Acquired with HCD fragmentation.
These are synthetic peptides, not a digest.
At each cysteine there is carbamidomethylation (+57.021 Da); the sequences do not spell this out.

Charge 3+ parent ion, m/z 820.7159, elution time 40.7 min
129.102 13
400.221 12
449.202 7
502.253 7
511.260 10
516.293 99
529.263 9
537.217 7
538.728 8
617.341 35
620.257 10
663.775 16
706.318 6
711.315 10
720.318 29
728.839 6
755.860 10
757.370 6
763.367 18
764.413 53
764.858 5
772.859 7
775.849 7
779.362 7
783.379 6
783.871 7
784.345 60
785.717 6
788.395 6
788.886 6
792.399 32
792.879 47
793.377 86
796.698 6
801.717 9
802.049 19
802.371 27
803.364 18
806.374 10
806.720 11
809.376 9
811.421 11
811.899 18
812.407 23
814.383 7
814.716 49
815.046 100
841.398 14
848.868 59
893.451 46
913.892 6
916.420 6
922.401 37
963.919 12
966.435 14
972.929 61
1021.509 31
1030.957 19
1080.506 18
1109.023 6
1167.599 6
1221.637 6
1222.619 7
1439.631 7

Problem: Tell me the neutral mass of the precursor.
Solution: The expression (m/z − 1.00728) × 3 evaluates to 2459.126 Da.

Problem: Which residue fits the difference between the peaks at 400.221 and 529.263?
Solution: The gap is 129.042, which matches glutamate (E), residue mass 129.043.

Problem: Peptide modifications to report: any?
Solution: No, there is none to report.

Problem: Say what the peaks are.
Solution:
516.293,y(4)
617.341,y(5)
764.413,y(6)
893.451,y(7)
1021.509,y(8)
511.260,y(8)++
1221.637,y(10)
772.859,y(12)++
841.398,y(13)++
966.435,y(15)++
1030.957,y(16)++
1080.506,y(17)++
763.367,y(18)+++
400.221,b(4)
529.263,b(5)
779.362,b(7)
916.420,b(8)
538.728,b(9)++
620.257,b(10)++
663.775,b(11)++
1439.631,b(12)
720.318,b(12)++
784.345,b(13)++
848.868,b(14)++
922.401,b(15)++
972.929,b(16)++
502.253,y(8)-H2O++
711.315,b(12)-H2O++
913.892,b(15)-NH3++
963.919,b(16)-H2O++
814.716,parent-H2O+++
815.046,parent-NH3+++

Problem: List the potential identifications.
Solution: GDKVESYHCYSLQEFTPPFR
Probability: 99%